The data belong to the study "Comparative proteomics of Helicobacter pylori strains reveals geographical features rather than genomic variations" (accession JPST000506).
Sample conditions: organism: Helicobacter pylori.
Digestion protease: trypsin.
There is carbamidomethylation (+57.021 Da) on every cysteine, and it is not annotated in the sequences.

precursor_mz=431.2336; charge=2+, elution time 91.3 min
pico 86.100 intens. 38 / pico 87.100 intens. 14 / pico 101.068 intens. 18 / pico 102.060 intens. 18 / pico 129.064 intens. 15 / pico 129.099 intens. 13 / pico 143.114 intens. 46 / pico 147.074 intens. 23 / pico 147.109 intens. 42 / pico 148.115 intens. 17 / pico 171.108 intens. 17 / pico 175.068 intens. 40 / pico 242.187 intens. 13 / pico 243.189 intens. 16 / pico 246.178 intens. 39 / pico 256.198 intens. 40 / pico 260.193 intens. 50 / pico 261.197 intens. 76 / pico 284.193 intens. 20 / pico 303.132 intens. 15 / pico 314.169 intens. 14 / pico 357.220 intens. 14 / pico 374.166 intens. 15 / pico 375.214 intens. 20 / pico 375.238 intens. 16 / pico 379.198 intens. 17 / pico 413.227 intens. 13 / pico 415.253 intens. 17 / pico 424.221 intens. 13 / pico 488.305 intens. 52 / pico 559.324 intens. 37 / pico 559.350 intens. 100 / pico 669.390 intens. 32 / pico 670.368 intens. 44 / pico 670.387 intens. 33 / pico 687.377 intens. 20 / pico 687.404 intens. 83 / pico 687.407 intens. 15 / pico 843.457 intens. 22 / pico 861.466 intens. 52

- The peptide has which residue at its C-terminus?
  Lysine (K).

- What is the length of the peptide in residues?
  Its length is 8 residues.

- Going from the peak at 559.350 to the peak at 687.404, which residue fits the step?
  The spacing of 128.054 matches glutamine (Q), whose residue mass is 128.059.

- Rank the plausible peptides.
    SSQALEVK	0.98

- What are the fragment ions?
  246.178 (y2) | 488.305 (y4) | 559.350 (y5) | 687.404 (y6) | 303.132 (b3) | 374.166 (b4) | 357.220 (y3-18) | 669.390 (y6-18) | 670.368 (y6-17) | 147.074 (a2) | 861.466 (parent) | 314.169 (int. ALE)